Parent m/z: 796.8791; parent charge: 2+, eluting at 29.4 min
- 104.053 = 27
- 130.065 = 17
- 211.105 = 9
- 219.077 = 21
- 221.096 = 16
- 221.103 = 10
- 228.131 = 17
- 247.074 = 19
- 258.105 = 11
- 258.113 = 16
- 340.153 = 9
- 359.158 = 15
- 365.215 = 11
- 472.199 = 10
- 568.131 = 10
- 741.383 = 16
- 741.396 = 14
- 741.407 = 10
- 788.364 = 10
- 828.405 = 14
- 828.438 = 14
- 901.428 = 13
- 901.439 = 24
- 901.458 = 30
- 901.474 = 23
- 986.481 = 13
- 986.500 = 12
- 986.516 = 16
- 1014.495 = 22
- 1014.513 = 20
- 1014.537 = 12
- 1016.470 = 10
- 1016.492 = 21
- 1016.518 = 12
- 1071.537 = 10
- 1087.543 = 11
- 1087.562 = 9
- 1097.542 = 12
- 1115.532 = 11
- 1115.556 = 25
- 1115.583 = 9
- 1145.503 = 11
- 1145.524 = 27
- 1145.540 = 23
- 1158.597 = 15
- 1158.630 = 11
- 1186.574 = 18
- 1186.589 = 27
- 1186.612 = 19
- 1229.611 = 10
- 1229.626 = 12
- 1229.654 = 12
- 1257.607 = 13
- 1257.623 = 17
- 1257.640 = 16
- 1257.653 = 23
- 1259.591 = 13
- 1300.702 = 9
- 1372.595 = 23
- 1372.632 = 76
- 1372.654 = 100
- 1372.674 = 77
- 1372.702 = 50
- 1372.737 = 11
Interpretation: LNEDLRSWTAADMA
Est. probability: 99%
Lower-ranked matches: -
PTMs: none
Matched intensity: 33%
Measured neutral mass: 1591.744 Da
Residues the ladder does not order: L1-N2, E3-D4, L5-R6, M13-A14
Peak labels:
b12	1372.654
Imm-M	104.053
b10	1186.589
b9	1115.556
b8	1014.495
b2	228.131
b11	1257.623
y2	221.096
b6	741.383
a10	1158.597
TAAD internal	359.158
b7	828.405
a8	986.500
b9-H2O	1097.542
a11	1229.626
AAD internal	258.105
a9	1087.543
precursor-NH3++	788.364
b4	472.199
b2-NH3	211.105
b3-NH3	340.153

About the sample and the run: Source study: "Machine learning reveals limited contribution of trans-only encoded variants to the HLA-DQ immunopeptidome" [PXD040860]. Taxonomy: Homo sapiens. Recorded for this sample: run type: fraction series; strain: IHW09100; material: HLA-homozygous B lymphoblastoid cells; medium: RPMI with 15% fetal bovine serum and sodium pyruvate; extract: HLA-DQ-bound peptides (SPVL3 antibody affinity eluate); fraction: RP-HPLC fraction 22. The samples were not digested with a protease. Acquired on TripleTOF 5600.